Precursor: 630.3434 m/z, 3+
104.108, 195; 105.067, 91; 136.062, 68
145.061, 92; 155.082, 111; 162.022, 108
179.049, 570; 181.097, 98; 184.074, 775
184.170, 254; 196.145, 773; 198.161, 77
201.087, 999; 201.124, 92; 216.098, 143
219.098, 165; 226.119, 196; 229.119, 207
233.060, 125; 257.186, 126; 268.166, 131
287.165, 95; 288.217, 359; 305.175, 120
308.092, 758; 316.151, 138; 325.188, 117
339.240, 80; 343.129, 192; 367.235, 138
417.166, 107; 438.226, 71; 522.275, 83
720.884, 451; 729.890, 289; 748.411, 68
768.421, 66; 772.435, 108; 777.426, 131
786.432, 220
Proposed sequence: RYTQKAPQVSTPTLVEA
Est. probability: 90%
Calculated mass: 1888.0054 Da
Cleavages seen: 4 of 16
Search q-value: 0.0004
Source protein: Albumin (Alb, P07724)
Position in protein: 434-450
Organism: Mus musculus
Precursor neutral mass: 1888.008 Da
Order not shown by the fragments: R1-A6, P7-T13, E16-A17
Fragment annotation: 219.098: y2, 748.411: b6, 729.890: b13 2+, 786.432: b14 2+, 201.087: y2-H2O, 720.884: b13-H2O 2+, 777.426: b14-H2O 2+, 325.188: int. PQV

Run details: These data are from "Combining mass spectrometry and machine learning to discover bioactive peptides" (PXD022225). The sample derives from Mus musculus. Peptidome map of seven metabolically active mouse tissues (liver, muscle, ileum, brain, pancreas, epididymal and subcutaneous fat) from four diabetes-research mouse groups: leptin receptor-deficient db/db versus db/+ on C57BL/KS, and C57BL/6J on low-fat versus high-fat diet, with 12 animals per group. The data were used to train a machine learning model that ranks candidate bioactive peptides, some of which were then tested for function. The experiment did not involve protease digestion of the sample. MS/MS fragmentation: HCD.